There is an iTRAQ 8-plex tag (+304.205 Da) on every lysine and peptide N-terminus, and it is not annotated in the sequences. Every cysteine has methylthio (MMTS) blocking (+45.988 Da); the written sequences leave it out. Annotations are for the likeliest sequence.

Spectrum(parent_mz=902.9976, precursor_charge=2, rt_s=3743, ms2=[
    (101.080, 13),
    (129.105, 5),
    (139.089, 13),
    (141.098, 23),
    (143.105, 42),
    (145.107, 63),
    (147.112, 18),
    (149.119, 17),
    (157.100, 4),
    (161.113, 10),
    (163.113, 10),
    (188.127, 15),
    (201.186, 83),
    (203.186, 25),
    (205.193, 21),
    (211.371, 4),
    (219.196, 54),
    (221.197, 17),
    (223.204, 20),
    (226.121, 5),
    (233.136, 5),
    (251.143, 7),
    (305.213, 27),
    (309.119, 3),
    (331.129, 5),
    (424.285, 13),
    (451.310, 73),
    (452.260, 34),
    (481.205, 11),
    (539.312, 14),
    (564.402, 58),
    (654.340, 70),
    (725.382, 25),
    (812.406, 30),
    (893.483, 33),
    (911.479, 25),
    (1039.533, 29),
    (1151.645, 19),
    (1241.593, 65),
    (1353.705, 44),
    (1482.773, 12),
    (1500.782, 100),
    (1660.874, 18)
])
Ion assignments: 451.310 y1+ +K; 564.402 y2+ +I; 1151.645 y8+; 1353.705 y10+ +SD; 539.312 b2+ +FS; 654.340 b3+ +D; 725.382 b4+ +A; 812.406 b5+ +S; 911.479 b6+ +V; 1039.533 b7+ +Q; 1241.593 b9+ +SD; 424.285 a1+; 305.213 tag ion
Suggested sequence: FSDASVQSDIK 0.99
Chemical formula: C65[13C]14H129N19[15N]2O26 | Calculated monoisotopic mass: 1803.9828 Da | Error: -1.2 ppm | Cleavages seen: 9 of 10 | Observed mass: 1803.981 Da | Order not shown by the fragments: S8-D9

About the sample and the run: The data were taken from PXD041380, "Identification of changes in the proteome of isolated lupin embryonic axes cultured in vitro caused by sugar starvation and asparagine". Species listed for the study: Lupinus albus and Lupinus mutabilis. Sample conditions: material: embryonic axes; time: 96 h in vitro culture; medium: Heller medium. Protease: trypsin. The mass spectrometer used for acquisition was Q Exactive.